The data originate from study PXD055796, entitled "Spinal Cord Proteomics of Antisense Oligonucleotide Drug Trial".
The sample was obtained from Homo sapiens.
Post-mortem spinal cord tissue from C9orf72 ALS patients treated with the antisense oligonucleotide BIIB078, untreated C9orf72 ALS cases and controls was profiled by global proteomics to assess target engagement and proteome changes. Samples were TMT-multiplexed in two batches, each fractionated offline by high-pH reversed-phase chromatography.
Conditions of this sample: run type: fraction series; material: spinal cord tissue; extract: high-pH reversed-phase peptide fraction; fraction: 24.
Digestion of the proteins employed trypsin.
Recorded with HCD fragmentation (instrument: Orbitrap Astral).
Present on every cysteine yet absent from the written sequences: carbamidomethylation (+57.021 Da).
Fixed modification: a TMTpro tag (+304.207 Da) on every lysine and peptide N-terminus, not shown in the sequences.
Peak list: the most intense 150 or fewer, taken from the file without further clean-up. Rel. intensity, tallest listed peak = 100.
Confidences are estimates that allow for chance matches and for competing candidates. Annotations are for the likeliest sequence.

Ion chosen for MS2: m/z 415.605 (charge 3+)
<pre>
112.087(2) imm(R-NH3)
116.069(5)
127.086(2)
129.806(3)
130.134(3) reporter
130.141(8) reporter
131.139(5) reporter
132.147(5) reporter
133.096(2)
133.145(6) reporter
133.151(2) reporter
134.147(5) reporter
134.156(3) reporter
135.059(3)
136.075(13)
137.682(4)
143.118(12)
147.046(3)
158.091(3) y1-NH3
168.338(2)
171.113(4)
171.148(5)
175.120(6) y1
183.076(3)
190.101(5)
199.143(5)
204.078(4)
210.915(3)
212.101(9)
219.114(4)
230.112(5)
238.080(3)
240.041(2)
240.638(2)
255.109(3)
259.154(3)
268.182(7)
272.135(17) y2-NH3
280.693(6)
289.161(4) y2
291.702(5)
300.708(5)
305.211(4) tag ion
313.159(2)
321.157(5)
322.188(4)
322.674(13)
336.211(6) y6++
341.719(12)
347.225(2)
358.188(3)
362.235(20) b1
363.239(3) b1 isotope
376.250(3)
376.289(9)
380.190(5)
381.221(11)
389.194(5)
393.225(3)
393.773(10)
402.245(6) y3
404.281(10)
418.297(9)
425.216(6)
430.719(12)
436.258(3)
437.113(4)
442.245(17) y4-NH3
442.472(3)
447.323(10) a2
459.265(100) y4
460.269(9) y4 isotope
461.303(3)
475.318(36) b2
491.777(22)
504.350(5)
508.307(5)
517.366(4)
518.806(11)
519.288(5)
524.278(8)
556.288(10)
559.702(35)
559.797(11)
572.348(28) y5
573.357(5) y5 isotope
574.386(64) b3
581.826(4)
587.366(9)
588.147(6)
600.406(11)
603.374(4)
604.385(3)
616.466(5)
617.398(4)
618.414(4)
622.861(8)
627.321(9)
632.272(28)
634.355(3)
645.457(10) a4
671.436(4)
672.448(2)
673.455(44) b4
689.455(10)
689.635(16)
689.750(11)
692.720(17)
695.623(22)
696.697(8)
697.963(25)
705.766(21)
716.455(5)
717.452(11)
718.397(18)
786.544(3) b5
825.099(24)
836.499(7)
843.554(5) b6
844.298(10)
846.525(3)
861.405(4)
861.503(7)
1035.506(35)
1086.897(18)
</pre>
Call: GIVVLGINR
Confidence in the match: confident, 99%
Modified residues: only the fixed ones
Elemental formula: C50[13C]7H102N14[15N]2O14
Calculated monoisotopic mass: 1243.7937 Da
Share of listed intensity explained: 37%
Backbone bonds with an ion: 8 of 8
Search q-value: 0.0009
From protein: Methylglutaconyl-CoA hydratase, mitochondrial (AUH, Q13825)
Precursor neutral mass: 1243.793 Da